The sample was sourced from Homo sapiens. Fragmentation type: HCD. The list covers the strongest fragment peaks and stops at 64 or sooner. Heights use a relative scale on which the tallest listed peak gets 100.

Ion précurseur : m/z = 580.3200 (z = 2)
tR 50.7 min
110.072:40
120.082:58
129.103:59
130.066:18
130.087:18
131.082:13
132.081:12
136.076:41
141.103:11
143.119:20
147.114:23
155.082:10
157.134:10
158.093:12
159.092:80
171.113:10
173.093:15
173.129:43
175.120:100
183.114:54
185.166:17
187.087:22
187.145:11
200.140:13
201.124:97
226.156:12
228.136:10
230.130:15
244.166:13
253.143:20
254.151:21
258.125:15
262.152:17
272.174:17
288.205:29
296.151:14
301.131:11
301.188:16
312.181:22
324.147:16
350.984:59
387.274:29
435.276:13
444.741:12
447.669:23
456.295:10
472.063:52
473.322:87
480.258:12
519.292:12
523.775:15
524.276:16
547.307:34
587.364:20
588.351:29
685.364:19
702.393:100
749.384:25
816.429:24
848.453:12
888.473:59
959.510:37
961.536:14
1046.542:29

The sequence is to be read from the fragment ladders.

At charge 2+, a precursor m/z of 580.3200 gives a neutral mass of 1158.625 Da.

y ions: C-terminus first, starting mass water plus a proton (19.018):
y1 175.120: +156.102 = R
y2 288.205: +113.085 = L/I
y4 473.322: +185.117 = a gap that fits G + K (order open)
y5 588.351: +115.029 = D
y6 702.393: +114.042 = N
y7 888.473: +186.080 = W
y8 959.510: +71.037 = A
y9 1046.542: +87.032 = S
From the last y ion to the intact peptide (MH+): 113.09 = L/I

Partial sequence: LSAWND<185.117>LR. Each L may be isoleucine.

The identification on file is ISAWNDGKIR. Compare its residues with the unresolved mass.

185.117 Da is GK, whose residues add up to 185.116.
Its calculated mass is 1158.615 Da, and the precursor gives 1158.625.

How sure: fairly confident
Assigned peaks: 158.093 is y1-NH3, 159.092 is immonium W, 173.129 is a2, 175.120 is y1, 183.114 is b2-H2O, 201.124 is b2, 230.130 is int. AW-CO, 244.166 is a3, 254.151 is b3-H2O, 258.125 is int. AW, 288.205 is y2, 301.131 is int. WN, 444.741 is y7 2+, 456.295 is y4-NH3, 473.322 is y4, 480.258 is y8 2+, 523.775 is y9 2+, 524.276 is y9 2+ M+1, 588.351 is y5, 685.364 is y6-NH3, 702.393 is y6, 888.473 is y7, 959.510 is y8, 1046.542 is y9